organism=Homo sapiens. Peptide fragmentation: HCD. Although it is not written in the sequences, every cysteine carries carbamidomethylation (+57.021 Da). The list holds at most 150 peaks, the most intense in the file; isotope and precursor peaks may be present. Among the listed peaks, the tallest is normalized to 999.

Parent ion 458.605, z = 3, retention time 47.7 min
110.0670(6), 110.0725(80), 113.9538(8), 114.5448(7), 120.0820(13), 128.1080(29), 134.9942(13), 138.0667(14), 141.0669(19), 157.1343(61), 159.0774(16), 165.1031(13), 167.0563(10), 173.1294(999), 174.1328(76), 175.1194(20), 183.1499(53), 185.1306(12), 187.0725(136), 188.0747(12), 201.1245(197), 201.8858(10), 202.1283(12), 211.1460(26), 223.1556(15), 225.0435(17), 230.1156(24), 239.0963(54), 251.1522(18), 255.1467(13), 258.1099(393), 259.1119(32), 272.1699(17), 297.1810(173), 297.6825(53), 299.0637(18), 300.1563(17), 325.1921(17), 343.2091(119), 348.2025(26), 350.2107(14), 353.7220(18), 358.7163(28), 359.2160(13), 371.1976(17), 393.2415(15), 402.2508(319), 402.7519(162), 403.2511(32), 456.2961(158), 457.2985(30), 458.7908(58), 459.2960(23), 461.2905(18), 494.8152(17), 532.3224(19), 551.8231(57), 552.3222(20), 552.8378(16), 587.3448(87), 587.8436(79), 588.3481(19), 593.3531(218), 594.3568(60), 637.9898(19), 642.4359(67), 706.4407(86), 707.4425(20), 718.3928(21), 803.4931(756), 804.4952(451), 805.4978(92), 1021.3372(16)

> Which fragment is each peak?
y1 175.1194 | y2 272.1699 | y3 343.2091 | y4 456.2961 | y5 593.3531 | y5^2 297.1810 | y6 706.4407 | y6^2 353.7220 | y7 803.4931 | y7^2 402.2508 | y11^2 587.3448 | b2 201.1245 | b11^2 551.8231 | y2-NH3 255.1467 | a2 173.1294 | int. LA-CO 157.1343 | int. AD-CO 159.0774 | int. LP-CO 183.1499 | int. LA 185.1306 | int. AD 187.0725 | int. LP 211.1460 | int. LH-CO 223.1556 | int. LH 251.1522 | int. ADA 258.1099 | int. LAD 300.1563 | int. PLH 348.2025 | int. LADA 371.1976 | int. LPLH 461.2905 | H immonium 110.0725 | a2 isotope 174.1328 | int. AD isotope 188.0747 | b2 isotope 202.1283 | int. ADA isotope 259.1119 | y5^2 isotope 297.6825 | y7^2 isotope 402.7519 | y7^2 2nd isotope 403.2511 | y4 isotope 457.2985 | b11^2 isotope 552.3222 | y11^2 isotope 587.8436 | y11^2 2nd isotope 588.3481 | y5 isotope 594.3568 | y6 isotope 707.4425 | y7 isotope 804.4952 | y7 2nd isotope 805.4978

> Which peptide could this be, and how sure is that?
SLADALPLHIAPR
Assignment confidence: 99%
Competing matches: none found